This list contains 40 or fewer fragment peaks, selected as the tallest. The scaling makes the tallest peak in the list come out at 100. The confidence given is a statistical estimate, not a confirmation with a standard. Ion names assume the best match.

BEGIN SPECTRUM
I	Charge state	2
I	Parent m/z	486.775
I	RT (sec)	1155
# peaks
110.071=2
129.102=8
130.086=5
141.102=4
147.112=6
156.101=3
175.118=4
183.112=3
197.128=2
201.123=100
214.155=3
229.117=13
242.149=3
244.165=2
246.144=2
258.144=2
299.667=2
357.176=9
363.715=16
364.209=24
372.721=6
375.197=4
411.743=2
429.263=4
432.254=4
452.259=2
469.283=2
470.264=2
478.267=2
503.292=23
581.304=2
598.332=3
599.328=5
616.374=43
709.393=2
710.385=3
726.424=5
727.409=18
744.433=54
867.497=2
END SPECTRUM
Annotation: 147.112 y1 | 432.254 y3 | 503.292 y4 | 616.374 y5 | 744.433 y6 | 372.721 y6^2 | 229.117 b2 | 357.176 b3 | 470.264 b4 | 129.102 y1-H2O | 130.086 y1-NH3 | 258.144 y2-H2O | 726.424 y6-H2O | 727.409 y6-NH3 | 363.715 y6-H2O^2 | 364.209 y6-NH3^2 | 201.123 a2 | 478.267 precursor-NH3^2 | 214.155 int(QL-CO) | 242.149 int(QL) | 469.283 int(QLAR)
Sequence: VEQLAREK (99%)
PTMs: none; Formula: C41H73N13O14; Theoretical neutral mass: 971.5400 Da; Share of listed intensity explained: 87%; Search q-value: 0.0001

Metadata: Organism: Homo sapiens. Proteins were subjected to digestion with trypsin. The peptide ions were fragmented by HCD; the mass spectrometer was Orbitrap Exploris 480.